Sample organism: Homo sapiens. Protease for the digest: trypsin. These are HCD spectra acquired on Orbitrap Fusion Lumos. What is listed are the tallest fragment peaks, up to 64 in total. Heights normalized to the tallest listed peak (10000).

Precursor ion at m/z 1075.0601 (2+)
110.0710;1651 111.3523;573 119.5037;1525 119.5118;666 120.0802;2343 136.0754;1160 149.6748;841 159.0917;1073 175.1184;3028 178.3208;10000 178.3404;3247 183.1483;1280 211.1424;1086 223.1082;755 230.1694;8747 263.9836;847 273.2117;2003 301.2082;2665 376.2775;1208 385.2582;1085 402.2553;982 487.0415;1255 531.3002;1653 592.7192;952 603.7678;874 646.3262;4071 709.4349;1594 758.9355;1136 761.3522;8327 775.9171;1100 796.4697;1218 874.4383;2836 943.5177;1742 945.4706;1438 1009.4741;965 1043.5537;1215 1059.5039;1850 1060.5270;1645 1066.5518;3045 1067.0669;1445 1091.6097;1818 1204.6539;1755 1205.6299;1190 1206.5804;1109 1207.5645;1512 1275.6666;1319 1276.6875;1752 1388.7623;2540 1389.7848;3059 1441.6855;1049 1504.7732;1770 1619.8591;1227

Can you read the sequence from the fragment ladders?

Since the precursor at m/z 1075.0601 has charge 2+, its neutral mass is 2148.106 Da.

y ions, from the C-terminus, starting at water plus a proton (19.018):
y1 175.1184: +156.1006 = R
y3 385.2582: +210.1398 = possibly L/I + P
y ion 709.4349: +324.1767 = an unresolved gap
y ion 796.4697: +87.0348 = S
y ion 1204.6539: +408.1842 = an unresolved gap
y ion 1388.7623: +184.1084 = possibly A + L/I
Mass difference, last y ion to MH+: 760.35 = an unresolved gap

Reading from the N-terminal end, the b series starts at a proton (1.007):
b1 301.2082: +300.2009 = A with the terminal +229.16
b2 402.2553: +101.0471 = T
b3 531.3002: +129.0449 = E
b4 646.3262: +115.0260 = a gap consistent with D
b5 761.3522: +115.0260 = D
b6 874.4383: +113.0861 = L/I
b7 945.4706: +71.0323 = A
b8 1059.5039: +114.0333 = N
b9 1206.5804: +147.0765 = F

Across the two ladders, b 1206.5804 to the complement of y 796.4697: 147.07 = F

Sequence with mass gaps: [TMT6plex]-ATE[gap 115.0260]DLANFFS[gap 324.1767][gap 210.1398]R. Any L could be I.

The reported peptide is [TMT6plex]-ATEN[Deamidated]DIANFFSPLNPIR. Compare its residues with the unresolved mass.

- N[Deamidated]: calculated 115.027, observed 115.0260
- PLN: calculated 324.180, observed 324.1767
- PI: calculated 210.137, observed 210.1398
The peptide's calculated mass is 2148.105 Da.

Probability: 99%
Matched peaks:
175.1184: y1+
385.2582: y3+
709.4349: y6+
796.4697: y7+
943.5177: y8+
1204.6539: y10+
1275.6666: y11+
1388.7623: y12+
301.2082: b1+
402.2553: b2+
531.3002: b3+
646.3262: b4+
761.3522: b5+
874.4383: b6+
945.4706: b7+
1059.5039: b8+
1206.5804: b9+
273.2117: a1+
1066.5518: p-NH3++
183.1483: internal PL-CO
211.1424: internal PL
120.0802: immonium F
230.1694: tag ion